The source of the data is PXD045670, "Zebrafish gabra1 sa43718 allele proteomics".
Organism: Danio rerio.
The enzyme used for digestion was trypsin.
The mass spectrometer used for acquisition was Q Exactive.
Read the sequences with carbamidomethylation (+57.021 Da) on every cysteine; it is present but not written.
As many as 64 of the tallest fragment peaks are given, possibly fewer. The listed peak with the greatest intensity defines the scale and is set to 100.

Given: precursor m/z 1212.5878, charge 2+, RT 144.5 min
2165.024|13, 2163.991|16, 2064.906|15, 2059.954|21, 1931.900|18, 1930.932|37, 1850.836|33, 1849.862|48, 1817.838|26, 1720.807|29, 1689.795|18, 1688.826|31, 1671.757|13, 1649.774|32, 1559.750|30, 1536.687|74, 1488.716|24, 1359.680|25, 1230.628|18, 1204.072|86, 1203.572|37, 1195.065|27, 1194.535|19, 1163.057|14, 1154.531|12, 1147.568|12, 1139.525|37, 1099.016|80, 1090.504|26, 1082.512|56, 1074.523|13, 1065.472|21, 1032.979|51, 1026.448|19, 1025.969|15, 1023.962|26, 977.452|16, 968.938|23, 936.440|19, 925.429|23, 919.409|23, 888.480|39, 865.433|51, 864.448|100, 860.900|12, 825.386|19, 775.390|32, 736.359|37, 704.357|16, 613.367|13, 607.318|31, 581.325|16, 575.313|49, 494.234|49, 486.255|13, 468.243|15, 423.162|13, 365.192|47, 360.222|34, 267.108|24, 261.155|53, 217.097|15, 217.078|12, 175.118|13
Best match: VQHELEEAEERADIAESQVNK, 0.99
PTMs: none; Chemical formula: C100H162N30O40; Monoisotopic mass: 2423.1565 Da; Error: +1.9 ppm; Intensity explained: 77%; Cleavages seen: 19 of 20
Peak labels: {"261.155": "y2", "360.222": "y3", "575.313": "y5", "704.357": "y6", "775.390": "y7", "888.480": "y8", "1074.523": "y10", "1230.628": "y11", "1359.680": "y12", "1488.716": "y13", "1559.750": "y14", "1688.826": "y15", "1817.838": "y16", "1930.932": "y17", "2059.954": "y18", "1099.016": "y19²⁺", "1163.057": "y20²⁺", "365.192": "b3", "494.234": "b4", "607.318": "b5", "736.359": "b6", "936.440": "b8", "1065.472": "b9", "1194.535": "b10", "1536.687": "b13", "1649.774": "b14", "825.386": "b14²⁺", "1720.807": "b15", "860.900": "b15²⁺", "1849.862": "b16", "925.429": "b16²⁺", "968.938": "b17²⁺", "2064.906": "b18", "1032.979": "b18²⁺", "2163.991": "b19", "1082.512": "b19²⁺", "1139.525": "b20²⁺", "1671.757": "y15-NH3", "1090.504": "y19-NH3²⁺", "1154.531": "y20-NH3²⁺", "919.409": "b8-NH3", "1023.962": "b18-H2O²⁺", "1203.572": "prec-H2O²⁺", "1204.072": "prec-NH3²⁺", "267.108": "internal-HE"}